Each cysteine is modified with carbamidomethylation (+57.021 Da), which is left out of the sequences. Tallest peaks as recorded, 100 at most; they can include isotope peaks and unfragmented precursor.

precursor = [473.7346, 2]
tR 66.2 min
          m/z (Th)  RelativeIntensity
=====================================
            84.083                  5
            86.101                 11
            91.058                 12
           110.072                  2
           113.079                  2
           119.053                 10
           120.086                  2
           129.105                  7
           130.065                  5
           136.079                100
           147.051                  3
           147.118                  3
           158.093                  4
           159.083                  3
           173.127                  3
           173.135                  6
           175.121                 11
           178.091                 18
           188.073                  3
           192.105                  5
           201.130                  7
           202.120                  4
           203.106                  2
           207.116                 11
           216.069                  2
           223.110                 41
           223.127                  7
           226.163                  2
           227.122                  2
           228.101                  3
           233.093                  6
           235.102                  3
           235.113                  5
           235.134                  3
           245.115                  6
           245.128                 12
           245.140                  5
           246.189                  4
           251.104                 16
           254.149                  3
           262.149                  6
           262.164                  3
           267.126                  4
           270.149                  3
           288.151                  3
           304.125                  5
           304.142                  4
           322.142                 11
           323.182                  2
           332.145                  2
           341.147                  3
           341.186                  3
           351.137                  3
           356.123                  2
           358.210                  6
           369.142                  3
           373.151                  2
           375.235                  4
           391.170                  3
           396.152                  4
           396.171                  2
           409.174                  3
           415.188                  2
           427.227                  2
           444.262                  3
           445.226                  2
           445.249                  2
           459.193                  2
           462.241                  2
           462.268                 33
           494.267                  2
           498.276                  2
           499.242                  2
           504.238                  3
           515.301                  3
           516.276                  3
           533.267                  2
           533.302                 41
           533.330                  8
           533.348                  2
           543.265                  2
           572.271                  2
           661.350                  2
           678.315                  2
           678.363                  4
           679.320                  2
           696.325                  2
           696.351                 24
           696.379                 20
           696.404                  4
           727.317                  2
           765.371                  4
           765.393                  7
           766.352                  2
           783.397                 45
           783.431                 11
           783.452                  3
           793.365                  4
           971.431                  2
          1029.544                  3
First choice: YSYASLSR
Probability: 0.99
PTMs: none
Chemical formula: C42H63N11O14
Monoisotopic mass: 945.4556 Da
Mass error: -1.0 ppm
Share of listed intensity explained: 42%
Backbone bonds with an ion: 7 of 7
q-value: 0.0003
Order not fixed by the main ion series: none
What each peak is:
783.397,y7
533.302,y5
223.110,a2
462.268,y4
696.379,y6
251.104,b2
245.128,y2-NH3
175.121,y1
322.142,int. SYA
765.393,y7-H2O
223.127,y4-NH3²⁺
262.149,y2
233.093,b2-H2O
358.210,y3-NH3
396.152,b3-H2O
158.093,y1-NH3
375.235,y3
678.363,y6-H2O
515.301,y5-H2O
444.262,y4-H2O
409.174,int. SYAS
516.276,y5-NH3
445.249,y4-NH3

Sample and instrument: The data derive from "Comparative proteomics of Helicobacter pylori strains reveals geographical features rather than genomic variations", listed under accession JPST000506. enzyme=trypsin.